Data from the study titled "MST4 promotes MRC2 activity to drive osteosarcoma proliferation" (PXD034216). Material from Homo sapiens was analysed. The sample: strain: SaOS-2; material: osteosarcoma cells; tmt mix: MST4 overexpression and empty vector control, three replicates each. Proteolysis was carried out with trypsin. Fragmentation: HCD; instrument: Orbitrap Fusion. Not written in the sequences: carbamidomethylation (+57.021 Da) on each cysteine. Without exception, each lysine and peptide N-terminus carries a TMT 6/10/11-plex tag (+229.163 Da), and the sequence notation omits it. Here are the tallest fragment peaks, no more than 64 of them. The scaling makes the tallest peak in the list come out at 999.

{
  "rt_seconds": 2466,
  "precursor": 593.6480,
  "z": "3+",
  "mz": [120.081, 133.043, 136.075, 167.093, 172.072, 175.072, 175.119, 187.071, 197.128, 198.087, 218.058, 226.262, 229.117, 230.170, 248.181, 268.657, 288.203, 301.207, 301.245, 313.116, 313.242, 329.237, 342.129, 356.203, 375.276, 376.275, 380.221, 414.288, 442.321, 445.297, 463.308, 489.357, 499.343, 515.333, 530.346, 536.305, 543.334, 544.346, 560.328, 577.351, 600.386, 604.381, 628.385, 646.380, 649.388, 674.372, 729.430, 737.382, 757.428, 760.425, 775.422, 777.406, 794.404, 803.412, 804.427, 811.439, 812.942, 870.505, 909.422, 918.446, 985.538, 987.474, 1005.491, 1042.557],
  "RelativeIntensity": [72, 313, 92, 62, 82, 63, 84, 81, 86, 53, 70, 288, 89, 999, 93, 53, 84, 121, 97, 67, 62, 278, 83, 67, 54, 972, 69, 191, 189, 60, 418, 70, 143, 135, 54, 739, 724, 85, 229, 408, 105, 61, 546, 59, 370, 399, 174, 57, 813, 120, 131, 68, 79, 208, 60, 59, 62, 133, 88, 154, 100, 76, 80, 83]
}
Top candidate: VLGEELDGCNSK
ID confidence: 99%
Formula: C69[13C]8H129N17[15N]2O26S
Calculated mass: 1777.9286 Da
Mass error: -3.6 ppm
Backbone bonds with an ion: 11 of 11
From protein: Nesprin-1 (SYNE1, Q8NF91)
Precursor neutral mass: 1777.922 Da
Order not fixed by the main ion series: none
Interpreted peaks: 133.04 Imm-C(cam); 230.17 cleaved tag; 301.25 a1; 329.24 b1; 376.28 y1; 442.32 b2; 445.30 y2-H2O; 463.31 y2; 499.34 b3; 560.33 y3-NH3; 577.35 y3; 600.39 a4; 628.39 b4; 729.43 a5; 737.38 y4; 757.43 b5; 794.40 y5; 870.51 b6; 909.42 y6; 985.54 b7; 1005.49 y7-NH3; 1042.56 b8